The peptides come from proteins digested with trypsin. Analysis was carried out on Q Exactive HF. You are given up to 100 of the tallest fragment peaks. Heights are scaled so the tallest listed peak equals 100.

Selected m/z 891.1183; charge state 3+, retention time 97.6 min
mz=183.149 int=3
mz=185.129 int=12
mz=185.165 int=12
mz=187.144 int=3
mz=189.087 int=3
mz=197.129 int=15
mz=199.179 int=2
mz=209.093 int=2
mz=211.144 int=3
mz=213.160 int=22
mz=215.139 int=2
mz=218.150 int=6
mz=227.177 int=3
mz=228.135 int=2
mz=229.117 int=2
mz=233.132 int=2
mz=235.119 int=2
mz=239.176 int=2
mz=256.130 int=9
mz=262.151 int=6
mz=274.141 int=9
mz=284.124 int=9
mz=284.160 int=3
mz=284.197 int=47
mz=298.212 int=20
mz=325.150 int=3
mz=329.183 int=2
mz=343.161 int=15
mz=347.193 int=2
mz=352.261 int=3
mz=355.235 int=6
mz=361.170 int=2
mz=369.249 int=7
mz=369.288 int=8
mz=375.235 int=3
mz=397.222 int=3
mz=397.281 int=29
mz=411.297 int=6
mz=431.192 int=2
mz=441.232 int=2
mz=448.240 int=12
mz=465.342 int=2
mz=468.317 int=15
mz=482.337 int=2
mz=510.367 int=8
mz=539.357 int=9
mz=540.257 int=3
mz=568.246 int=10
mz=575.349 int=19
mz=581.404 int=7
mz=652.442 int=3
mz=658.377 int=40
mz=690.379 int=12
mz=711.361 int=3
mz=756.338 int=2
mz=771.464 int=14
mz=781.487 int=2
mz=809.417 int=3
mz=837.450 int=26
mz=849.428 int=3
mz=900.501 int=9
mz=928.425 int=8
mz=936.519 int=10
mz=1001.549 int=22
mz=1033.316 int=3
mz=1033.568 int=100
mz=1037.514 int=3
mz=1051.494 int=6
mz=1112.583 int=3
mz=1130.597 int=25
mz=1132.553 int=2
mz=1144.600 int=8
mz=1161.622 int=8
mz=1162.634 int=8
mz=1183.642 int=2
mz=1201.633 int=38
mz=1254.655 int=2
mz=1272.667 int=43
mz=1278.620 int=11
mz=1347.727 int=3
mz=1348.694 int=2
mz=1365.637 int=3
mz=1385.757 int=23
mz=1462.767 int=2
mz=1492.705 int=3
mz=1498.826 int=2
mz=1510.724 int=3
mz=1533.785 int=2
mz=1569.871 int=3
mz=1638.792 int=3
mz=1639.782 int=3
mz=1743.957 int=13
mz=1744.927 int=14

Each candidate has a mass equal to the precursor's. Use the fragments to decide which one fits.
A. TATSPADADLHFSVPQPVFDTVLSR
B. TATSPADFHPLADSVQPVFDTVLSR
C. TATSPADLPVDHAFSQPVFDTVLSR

B, i.e. TATSPADFHPLADSVQPVFDTVLSR. b and y ions that find a matching peak: 12 for A, 17 for B and 12 for C.

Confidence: secure
Peak identities: 256.130: b3-H2O, 262.151: y2, 274.141: b3, 284.124: PAD internal, 343.161: b4-H2O, 361.170: b4, 375.235: y3, 431.192: PADF internal, 575.349: y5, 690.379: y6, 837.450: y7, 928.425: b9, 936.519: y8, 1033.568: y9, 1144.600: y10-NH3, 1161.622: y10, 1162.634: y10 13C, 1347.727: y12, 1462.767: y13, 1492.705: b15-H2O, 1510.724: b15, 1533.785: y14, 1638.792: b16, 1639.782: b16 13C, 1743.957: y16
Probable second peptide in the scan: VIALLAAETELPITEAK [z=2] - 213.160: b2, 218.150: y2, 284.197: b3, 347.193: y3, 397.281: b4, 448.240: y4, 510.367: b5, 581.404: b6, 652.442: b7, 658.377: y6, 771.464: y7, 781.487: b8, 900.501: y8, 1001.549: y9, 1130.597: y10, 1201.633: y11, 1272.667: y12, 1385.757: y13, 1569.871: y15